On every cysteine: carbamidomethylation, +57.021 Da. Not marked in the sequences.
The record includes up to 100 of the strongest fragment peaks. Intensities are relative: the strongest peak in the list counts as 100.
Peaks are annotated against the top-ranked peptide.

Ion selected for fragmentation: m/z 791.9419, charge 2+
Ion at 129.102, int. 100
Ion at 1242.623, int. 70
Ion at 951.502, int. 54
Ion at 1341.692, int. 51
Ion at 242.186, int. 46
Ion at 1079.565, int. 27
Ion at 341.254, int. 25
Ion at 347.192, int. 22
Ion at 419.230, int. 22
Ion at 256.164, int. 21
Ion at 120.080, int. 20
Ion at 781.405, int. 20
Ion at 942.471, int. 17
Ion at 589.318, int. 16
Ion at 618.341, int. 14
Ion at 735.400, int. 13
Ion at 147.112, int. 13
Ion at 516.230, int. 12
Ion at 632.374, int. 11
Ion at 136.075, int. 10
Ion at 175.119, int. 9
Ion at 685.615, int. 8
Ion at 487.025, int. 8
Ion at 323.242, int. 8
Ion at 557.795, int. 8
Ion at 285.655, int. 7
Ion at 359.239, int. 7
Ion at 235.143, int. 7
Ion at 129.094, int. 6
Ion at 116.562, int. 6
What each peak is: 175.119: y1 +R, 359.239: y3 +AI, 618.341: y5 +CV, 781.405: y6 +Y, 951.502: y8 +GL, 1079.565: y9 +Q, 1242.623: y10 +Y, 1341.692: y11 +V, 735.400: y12²⁺ +K, 242.186: b2 +LK, 341.254: b3 +V, 632.374: b5 +YQ, 323.242: b3-H2O, 136.075: Imm-Y
Assignment: LKVYQGLYCVAIR
Estimated confidence: 99%
PTMs: only the fixed ones; Matched intensity: 55%; Bond coverage: 9 of 12; Order taken from the database: G6-L7, C9-V10, A11-I12

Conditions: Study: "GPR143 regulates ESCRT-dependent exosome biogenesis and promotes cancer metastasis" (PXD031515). In terms of species, the sample is from Homo sapiens. Analysis was carried out on Q Exactive.